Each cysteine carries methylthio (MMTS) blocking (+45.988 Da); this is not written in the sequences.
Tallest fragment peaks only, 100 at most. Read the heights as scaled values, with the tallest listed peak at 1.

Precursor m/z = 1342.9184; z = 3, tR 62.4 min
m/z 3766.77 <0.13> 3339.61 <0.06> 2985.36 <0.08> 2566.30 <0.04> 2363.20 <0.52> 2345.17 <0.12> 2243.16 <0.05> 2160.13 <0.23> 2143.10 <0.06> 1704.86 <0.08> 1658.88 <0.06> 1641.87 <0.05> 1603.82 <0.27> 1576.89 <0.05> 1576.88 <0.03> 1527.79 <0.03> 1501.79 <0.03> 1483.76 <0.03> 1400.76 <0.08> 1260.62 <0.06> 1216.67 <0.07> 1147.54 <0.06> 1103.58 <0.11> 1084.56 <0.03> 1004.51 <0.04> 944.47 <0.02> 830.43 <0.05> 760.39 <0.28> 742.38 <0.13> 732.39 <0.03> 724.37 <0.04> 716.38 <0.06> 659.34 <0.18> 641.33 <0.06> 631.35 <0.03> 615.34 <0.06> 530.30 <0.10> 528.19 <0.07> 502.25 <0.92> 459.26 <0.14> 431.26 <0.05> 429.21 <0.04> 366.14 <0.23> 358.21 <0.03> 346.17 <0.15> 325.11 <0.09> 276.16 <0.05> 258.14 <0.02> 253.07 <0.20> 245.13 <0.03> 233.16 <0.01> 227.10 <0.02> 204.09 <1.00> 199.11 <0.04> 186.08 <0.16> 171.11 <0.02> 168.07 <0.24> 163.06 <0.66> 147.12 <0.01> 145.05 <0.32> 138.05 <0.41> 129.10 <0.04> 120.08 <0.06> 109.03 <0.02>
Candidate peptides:
1. TPFIAETPFVIN[Glycan:HexNAc2Hex9]NTIPEEK with an M+2 precursor [90%]
Molecular formula: C170H270N24O86 | Protein: Zona pellucida AX (ZPAX, A0A1S6PDB2)
Assigned peaks: y2 276.16; y4 502.25; y5 615.34; y6 716.38; y7 830.43; y8 944.47; y12 1400.76; y13 1501.79; b2 199.11; b3 346.17; b4 459.26; b5 530.30; b6 659.34; b7 760.39; b9 1004.51; b10 1103.58; b11 1216.67; b15 1658.88; y1-H2O 129.10; y2-H2O 258.14; b6-H2O 641.33; b7-H2O 742.38; b14-H2O 1527.79; b15-NH3 1641.87; a2 171.11; a4 431.26; a6 631.35; a7 732.39; oxonium HexNAc fragment 138.05; oxonium HexNAc-2H2O 168.07; oxonium HexNAc-H2O 186.08; oxonium HexNAc 204.09; oxonium HexHexNAc 366.14; oxonium Hex2HexNAc 528.19; Y0 2160.13; Y1 2363.20; Y2 2566.30; internal-PE 227.10; internal-PF 245.13; internal-PFI 358.21; immonium F 120.08

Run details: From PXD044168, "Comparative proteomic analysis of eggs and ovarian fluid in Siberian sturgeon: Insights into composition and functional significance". Derived from Acipenser baerii. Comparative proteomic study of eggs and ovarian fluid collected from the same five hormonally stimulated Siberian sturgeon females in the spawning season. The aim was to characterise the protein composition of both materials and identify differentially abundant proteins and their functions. Proteins were proteolysed with trypsin. The instrument in this experiment was Orbitrap Exploris 480.